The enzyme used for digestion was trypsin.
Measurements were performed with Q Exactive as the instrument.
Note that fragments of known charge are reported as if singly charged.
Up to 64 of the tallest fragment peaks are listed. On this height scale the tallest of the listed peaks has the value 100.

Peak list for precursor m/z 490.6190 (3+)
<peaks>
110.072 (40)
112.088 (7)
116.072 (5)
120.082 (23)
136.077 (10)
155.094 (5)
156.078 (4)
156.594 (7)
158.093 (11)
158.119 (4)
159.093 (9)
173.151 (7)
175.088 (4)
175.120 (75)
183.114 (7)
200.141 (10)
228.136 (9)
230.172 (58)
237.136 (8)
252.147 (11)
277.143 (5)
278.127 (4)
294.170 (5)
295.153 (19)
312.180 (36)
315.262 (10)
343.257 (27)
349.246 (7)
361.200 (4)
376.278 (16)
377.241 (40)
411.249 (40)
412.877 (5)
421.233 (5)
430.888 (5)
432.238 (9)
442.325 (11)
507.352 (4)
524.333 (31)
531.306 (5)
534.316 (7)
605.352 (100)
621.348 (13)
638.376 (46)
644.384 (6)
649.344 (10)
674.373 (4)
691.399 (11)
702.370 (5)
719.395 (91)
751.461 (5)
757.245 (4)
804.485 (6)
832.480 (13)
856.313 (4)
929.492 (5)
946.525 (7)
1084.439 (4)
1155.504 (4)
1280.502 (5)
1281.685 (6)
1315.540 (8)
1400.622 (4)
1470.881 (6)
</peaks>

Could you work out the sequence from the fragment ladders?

The uncharged mass of the precursor at m/z 490.6190 (3+) is 1468.835 Da.

y ladder from the C-terminus, baseline water + proton = 19.018:
y1 175.120: +156.102 = R
y2 312.180: +137.060 = H
y3 411.249: +99.069 = V
y4 524.333: +113.084 = L/I
y5 638.376: +114.043 = N
y6 751.461: +113.085 = L/I
Final y -> MH+: 718.38 = a stretch that the mass alone does not identify

Reading the b ions from the N-terminus, with a proton (1.007) as the start:
b1 377.241: +376.234 = F with the terminal +229.16
b3 605.352: +228.111 = tentatively D + L/I, or E + V, or M + P, order unknown
b4 719.395: +114.043 = N
b5 832.480: +113.085 = L/I
b6 946.525: +114.045 = N

That gives (tmt)-F{228.111}NLNLVHR; these steps do not settle the rest. Any L could be I.

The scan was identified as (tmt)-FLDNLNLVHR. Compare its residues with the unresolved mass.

228.111: LD, 228.111 by calculation
The peptide's calculated mass is 1468.835 Da.

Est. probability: 0.99
What each peak is: y1 175.12 | y2 312.18 | y2++ 156.59 | y3 411.25 | y4 524.33 | y5 638.38 | y6 751.46 | b1 377.24 | b3 605.35 | b4 719.40 | b5 832.48 | b6 946.53 | y1-NH3 158.09 | y2-H2O 294.17 | y2-NH3 295.15 | y5-NH3 621.35 | b4-NH3 702.37 | b6-NH3 929.49 | a1 349.25 | a4 691.40 | a5 804.49 | int(NL-CO) 200.14 | int(NL) 228.14 | int(VH) 237.14 | imm H 110.07 | imm R-NH3 112.09 | imm F 120.08 | intact tag 230.17